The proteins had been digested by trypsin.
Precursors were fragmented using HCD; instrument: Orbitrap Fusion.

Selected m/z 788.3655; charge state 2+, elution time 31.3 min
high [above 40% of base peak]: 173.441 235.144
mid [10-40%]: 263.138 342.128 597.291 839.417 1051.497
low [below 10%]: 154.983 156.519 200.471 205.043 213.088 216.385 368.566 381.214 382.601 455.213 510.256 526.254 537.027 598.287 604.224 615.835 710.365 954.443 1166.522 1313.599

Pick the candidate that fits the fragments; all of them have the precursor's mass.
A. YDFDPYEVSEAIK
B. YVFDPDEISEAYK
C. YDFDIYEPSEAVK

YVFDPDEISEAYK, option B. Matched b and y fragment ions: 0 for A, 11 for B and 0 for C.

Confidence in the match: high, 99%
Identified fragments: [(235.14, "a(2)"), (1051.50, "y(9)"), (263.14, "b(2)"), (597.29, "y(5)"), (342.13, "int. PDE"), (839.42, "y(7)"), (526.25, "y(9)^2"), (1313.60, "y(11)"), (954.44, "y(8)"), (1166.52, "y(10)"), (455.21, "int. PDEI"), (710.37, "y(6)"), (381.21, "y(3)"), (510.26, "y(4)"), (213.09, "int. DP")]